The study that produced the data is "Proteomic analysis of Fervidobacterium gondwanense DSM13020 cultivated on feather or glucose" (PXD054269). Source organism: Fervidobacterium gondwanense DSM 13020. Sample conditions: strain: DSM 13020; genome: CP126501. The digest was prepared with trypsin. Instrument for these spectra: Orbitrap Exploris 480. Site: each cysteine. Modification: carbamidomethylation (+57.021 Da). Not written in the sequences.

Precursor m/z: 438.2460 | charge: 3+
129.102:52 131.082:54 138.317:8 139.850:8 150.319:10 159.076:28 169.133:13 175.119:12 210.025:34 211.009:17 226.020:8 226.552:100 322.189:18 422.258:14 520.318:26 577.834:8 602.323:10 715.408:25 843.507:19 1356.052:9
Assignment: SADPVKINEAIR
Certainty: 0.99
Elemental formula: C56H97N17O19
Calculated mass: 1311.7147 Da
Precursor mass error: +1.1 ppm
Explained intensity: 42%
Bond coverage: 6 of 11
Protein's organism: Fervidobacterium gondwanense
Measured neutral mass: 1311.716 Da
Peaks accounted for:
129.102 52 n/a
131.082 54 a2
138.317 8 n/a
139.850 8 n/a
150.319 10 n/a
159.076 28 b2
169.133 13 n/a
175.119 12 y1
210.025 34 n/a
211.009 17 n/a
226.020 8 n/a
226.552 100 n/a
322.189 18 n/a
422.258 14 y7++
520.318 26 y9++
577.834 8 y10++
602.323 10 y5
715.408 25 y6
843.507 19 y7
1356.052 9 n/a